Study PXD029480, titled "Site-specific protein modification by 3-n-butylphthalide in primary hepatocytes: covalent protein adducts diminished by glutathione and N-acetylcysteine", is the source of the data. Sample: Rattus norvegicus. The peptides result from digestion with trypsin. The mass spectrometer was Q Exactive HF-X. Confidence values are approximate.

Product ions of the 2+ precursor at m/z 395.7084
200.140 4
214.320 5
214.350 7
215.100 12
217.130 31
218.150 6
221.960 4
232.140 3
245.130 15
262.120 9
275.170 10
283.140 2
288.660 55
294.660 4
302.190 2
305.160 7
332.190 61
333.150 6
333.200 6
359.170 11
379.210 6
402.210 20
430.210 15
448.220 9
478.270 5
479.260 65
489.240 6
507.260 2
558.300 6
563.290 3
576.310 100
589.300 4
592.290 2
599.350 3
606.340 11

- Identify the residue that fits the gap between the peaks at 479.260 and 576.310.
  A gap of 97.050 fits proline (P), residue mass 97.053.

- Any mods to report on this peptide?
  None.

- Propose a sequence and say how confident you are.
  DVPFGGAK
ID confidence: 0.99

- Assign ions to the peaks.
  576.31: y6; 479.26: y5; 332.19: y4; 288.66: y6 2+; 215.10: b2; 359.17: internal PFGG; 275.17: y3; 218.15: y2; 200.14: y2-H2O

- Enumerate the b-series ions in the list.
  b2.

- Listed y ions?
  y2, y3, y4, y5 and y6.

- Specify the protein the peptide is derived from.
  Glutamate dehydrogenase 1, mitochondrial (Glud1, P10860), residues 176 to 183.

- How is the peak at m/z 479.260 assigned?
  The ion observed at m/z 479.260 is y5. It represents the last 5 residues (FGGAK), charge 1+.